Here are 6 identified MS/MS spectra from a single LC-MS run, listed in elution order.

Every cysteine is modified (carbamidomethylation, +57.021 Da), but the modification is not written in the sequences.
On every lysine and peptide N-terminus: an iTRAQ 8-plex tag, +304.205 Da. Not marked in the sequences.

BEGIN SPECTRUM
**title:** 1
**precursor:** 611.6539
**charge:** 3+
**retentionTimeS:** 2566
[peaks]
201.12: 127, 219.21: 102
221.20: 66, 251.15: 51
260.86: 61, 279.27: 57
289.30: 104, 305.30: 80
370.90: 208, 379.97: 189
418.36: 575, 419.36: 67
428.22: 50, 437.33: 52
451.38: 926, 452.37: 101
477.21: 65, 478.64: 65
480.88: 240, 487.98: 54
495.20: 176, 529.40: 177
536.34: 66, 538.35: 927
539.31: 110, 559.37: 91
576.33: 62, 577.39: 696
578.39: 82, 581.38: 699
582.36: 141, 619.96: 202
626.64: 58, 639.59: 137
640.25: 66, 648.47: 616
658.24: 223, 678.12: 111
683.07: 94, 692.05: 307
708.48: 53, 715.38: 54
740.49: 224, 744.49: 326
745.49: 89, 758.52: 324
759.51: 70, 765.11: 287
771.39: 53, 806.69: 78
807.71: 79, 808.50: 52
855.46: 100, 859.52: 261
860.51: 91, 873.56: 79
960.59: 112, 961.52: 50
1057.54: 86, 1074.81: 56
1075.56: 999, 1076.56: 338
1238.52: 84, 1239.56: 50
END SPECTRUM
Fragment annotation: 379.97 y4++, 418.36 b1+, 419.36 b1+ M+1, 437.33 y5++, 451.38 y1+, 452.37 y1+ M+1, 480.88 b5++, 487.98 y6++, 529.40 b6-H2O++, 536.34 y7-H2O++, 538.35 y2+ or b6++, 577.39 y3-H2O+, 581.38 b2+, 582.36 b2+ M+1, 619.96 b7++, 639.59 b8-H2O++, 648.47 b8++, 683.07 b9-H2O++, 692.05 b9++, 708.48 y9++, 740.49 y4-H2O+, 744.49 b3+, 745.49 b3+ M+1, 758.52 y4+, 759.51 y4+ M+1, 859.52 b4+, 860.51 b4+ M+1, 873.56 y5+, 960.59 b5+, 961.52 b5+ M+1, 1057.54 b6-H2O+, 1075.56 b6+, 1076.56 b6+ M+1, 1238.52 b7+, 1239.56 b7+ M+1
Sequence: LYYDTDYGSK
Match confidence: near certain, 99%
Calculated monoisotopic mass: 1831.9454 Da
Explained intensity: 77%
Cleavages seen: 9 of 9
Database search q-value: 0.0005
Neutral mass: 1831.940 Da
Order taken from the database: none

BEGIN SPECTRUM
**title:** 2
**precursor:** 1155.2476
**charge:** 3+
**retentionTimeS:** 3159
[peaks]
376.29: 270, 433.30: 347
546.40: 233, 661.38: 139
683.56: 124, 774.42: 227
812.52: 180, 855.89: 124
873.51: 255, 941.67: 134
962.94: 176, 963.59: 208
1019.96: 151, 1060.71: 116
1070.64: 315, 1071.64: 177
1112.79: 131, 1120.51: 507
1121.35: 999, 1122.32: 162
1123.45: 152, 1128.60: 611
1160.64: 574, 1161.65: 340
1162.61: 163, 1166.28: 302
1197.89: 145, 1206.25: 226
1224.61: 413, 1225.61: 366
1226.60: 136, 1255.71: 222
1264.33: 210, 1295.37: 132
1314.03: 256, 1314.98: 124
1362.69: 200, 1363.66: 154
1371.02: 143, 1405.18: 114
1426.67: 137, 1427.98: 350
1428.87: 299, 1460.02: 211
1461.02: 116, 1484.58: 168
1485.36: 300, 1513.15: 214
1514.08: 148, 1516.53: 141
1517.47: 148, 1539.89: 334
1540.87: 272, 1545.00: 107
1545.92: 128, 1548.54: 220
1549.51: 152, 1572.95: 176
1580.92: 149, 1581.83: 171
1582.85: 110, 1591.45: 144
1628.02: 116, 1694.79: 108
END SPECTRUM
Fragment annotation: 376.29 y3+, 433.30 b1+, 546.40 b2+, 683.56 b3+, 812.52 b4+, 962.94 b13++, 1019.96 b14++, 1070.64 b6+, 1071.64 b6+ M+1, 1120.51 b16++, 1197.89 y21++, 1224.61 y11+, 1225.61 y11+ M+1, 1264.33 b19++, 1314.03 b20++, 1426.67 y13+, 1460.02 y25++, 1516.53 y26++, 1539.89 y14+, 1540.87 y14+ M+1, 1545.00 b24++, 1581.83 b10+, 1582.85 b10+ M+1
Sequence: QIHEEEIRELQSQISDTSVVLSM[Oxidation]DNSR
Match confidence: near certain, 99%
Calculated monoisotopic mass: 3462.7203 Da
Explained intensity: 37%
Cleavages seen: 12 of 26
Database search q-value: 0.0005
Neutral mass: 3462.721 Da
Order taken from the database: I7-L10, Q11-Q13, S15-D16, T17-V19, L21-D24, N25-R27

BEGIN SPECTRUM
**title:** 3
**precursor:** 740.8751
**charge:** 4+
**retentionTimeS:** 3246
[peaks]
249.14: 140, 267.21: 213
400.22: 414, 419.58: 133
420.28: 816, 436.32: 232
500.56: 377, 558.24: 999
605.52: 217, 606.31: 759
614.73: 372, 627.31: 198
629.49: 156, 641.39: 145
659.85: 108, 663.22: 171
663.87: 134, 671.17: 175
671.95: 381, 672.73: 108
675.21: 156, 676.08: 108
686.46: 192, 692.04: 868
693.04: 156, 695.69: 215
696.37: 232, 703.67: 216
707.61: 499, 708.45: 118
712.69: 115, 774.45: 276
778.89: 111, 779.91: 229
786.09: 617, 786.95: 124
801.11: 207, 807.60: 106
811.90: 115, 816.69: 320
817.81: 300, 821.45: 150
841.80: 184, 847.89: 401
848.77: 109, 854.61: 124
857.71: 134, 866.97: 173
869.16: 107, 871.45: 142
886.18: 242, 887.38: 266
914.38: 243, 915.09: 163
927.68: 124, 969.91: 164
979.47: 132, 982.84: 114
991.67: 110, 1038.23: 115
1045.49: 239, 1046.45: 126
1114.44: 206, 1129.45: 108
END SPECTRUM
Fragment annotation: 400.22 y3+, 420.28 b1+, 436.32 b5++, 558.24 b7++, 606.31 b3+, 614.73 b8++, 627.31 y5+, 671.95 b9++, 774.45 y6+, 786.09 b11++ or y17+++, 821.45 b12++, 847.89 y19+++, 866.97 y12++, 871.45 b5+, 887.38 y7+, 1045.49 y15++, 1114.44 y16++
Sequence: DGEQHEDLNEVAKLFNIHED
Match confidence: near certain, 99%
Calculated monoisotopic mass: 2959.4773 Da
Explained intensity: 43%
Cleavages seen: 12 of 19
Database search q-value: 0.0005
Neutral mass: 2959.471 Da
Order taken from the database: G2-E3, E6-D7, E10-A12, N16-I17, H18-D20

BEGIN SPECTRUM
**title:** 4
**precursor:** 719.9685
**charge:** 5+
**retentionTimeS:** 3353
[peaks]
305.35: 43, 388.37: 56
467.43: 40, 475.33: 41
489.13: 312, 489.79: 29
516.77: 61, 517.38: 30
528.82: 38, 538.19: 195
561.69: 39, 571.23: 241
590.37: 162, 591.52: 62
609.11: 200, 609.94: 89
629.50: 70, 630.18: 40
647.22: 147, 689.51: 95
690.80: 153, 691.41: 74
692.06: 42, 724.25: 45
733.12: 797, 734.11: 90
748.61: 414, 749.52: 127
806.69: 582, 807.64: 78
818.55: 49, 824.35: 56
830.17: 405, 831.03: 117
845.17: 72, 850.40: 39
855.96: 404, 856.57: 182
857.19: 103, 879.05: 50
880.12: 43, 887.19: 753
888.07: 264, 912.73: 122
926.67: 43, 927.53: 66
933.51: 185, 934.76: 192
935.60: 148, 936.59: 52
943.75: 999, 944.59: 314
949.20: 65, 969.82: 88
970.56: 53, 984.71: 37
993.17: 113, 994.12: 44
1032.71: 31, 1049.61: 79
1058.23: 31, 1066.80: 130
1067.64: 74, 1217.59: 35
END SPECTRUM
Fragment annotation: 475.33 b2+, 571.23 y4-NH3+, 590.37 b3+, 591.52 b3+ M+1, 689.51 b4+, 690.80 y11++, 733.12 b8++, 748.61 y12++, 806.69 b9++, 818.55 b5+, 830.17 y13++, 855.96 b10++, 887.19 y14++, 912.73 b11++, 933.51 b6+, 943.75 y15++, 969.82 b12++ or y21+++, 993.17 y16++, 1032.71 b7+, 1066.80 y17++, 1217.59 y10+
Sequence: GLDVEDVKFVINYDYPNSSEDYIHR
Match confidence: near certain, 99%
Calculated monoisotopic mass: 3594.8092 Da
Explained intensity: 60%
Cleavages seen: 14 of 24
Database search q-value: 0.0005
Neutral mass: 3594.806 Da
Order taken from the database: G1-L2, P16-R25

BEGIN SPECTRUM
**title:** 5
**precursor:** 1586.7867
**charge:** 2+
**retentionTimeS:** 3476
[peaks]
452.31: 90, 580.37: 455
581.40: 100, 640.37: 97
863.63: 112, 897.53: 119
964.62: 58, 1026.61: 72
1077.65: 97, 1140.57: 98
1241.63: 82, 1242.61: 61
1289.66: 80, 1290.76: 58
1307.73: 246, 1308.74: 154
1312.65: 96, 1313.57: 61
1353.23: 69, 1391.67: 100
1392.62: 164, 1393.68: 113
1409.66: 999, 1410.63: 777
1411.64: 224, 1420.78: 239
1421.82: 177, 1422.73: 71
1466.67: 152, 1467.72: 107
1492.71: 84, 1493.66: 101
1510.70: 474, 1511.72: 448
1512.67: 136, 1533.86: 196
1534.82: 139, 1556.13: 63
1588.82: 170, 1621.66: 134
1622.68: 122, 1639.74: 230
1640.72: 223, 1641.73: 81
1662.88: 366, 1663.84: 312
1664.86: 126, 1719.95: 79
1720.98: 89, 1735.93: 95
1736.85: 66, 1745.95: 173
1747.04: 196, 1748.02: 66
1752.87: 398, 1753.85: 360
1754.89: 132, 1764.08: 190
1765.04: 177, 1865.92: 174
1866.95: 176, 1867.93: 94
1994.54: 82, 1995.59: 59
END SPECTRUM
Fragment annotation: 452.31 b1+, 580.37 b2+, 581.40 b2+ M+1, 640.37 y5+, 863.63 b5+, 897.53 y7+, 964.62 b6+, 1026.61 y8+, 1077.65 b7+, 1140.57 y9+, 1241.63 y10+, 1242.61 y10+ M+1, 1289.66 b9-H2O+, 1307.73 b9+, 1308.74 b9+ M+1, 1312.65 y11+, 1313.57 y11+ M+1, 1391.67 y12-H2O+, 1392.62 y12-NH3+, 1393.68 y12-NH3+ M+1, 1409.66 y12+, 1410.63 y12+ M+1, 1420.78 b10+, 1421.82 b10+ M+1, 1492.71 y13-H2O+, 1493.66 y13-NH3+, 1510.70 y13+, 1511.72 y13+ M+1, 1533.86 b11+, 1534.82 b11+ M+1, 1621.66 y14-H2O+, 1639.74 y14+, 1640.72 y14+ M+1, 1662.88 b12+, 1663.84 b12+ M+1, 1745.95 b13-H2O+, 1747.04 b13-H2O+ M+1, 1752.87 y15+, 1753.85 y15+ M+1, 1764.08 b13+, 1765.04 b13+ M+1, 1865.92 y16+, 1866.95 y16+ M+1
Sequence: FQPGETLTEILETPATNEQEAEHQR
Match confidence: near certain, 99%
Calculated monoisotopic mass: 3171.5627 Da
Explained intensity: 81%
Cleavages seen: 16 of 24
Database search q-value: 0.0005
Neutral mass: 3171.559 Da
Order taken from the database: P3-E5, T8-E9, Q19-E20, A21-R25

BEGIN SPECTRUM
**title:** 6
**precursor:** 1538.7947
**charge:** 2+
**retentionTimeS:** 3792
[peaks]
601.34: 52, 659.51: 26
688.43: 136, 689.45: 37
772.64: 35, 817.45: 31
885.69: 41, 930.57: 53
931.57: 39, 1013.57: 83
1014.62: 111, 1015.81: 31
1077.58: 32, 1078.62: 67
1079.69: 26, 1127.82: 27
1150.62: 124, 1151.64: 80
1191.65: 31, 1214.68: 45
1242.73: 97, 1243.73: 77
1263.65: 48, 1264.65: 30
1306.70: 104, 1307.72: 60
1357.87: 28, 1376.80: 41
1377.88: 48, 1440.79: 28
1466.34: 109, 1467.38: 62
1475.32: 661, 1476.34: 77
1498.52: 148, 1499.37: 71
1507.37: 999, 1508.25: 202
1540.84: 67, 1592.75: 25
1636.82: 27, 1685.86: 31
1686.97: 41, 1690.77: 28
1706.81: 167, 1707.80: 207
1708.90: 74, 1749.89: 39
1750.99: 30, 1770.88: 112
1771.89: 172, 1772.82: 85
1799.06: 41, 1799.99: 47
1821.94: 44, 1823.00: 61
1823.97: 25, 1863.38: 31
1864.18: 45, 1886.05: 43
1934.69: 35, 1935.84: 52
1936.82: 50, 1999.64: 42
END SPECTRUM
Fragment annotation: 601.34 y5+, 688.43 y6+, 689.45 y6+ M+1, 817.45 y7+, 930.57 y8+, 1077.58 y9+, 1078.62 b7+, 1079.69 b7+ M+1, 1191.65 b8+, 1214.68 y10+, 1306.70 b9+, 1307.72 b9+ M+1, 1440.79 y12+, 1636.82 b12+, 1749.89 b13+, 1750.99 b13+ M+1, 1770.88 y15+, 1886.05 y16+
Sequence: ITGM[Oxidation]LLEIDNSELLHM[Oxidation]LESPESLR
Match confidence: near certain, 99%
Calculated monoisotopic mass: 3075.5775 Da
Explained intensity: 17%
Cleavages seen: 11 of 23
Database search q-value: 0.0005
Neutral mass: 3075.575 Da
Order taken from the database: I1-E7, N10-E12, P20-R24

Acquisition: The sample was prepared from Rattus rattus. Protease used: trypsin. Tandem mass spectra were obtained on LTQ Orbitrap Velos by means of CID fragmentation. Fragment masses are of low resolution, good to about 0.5 m/z.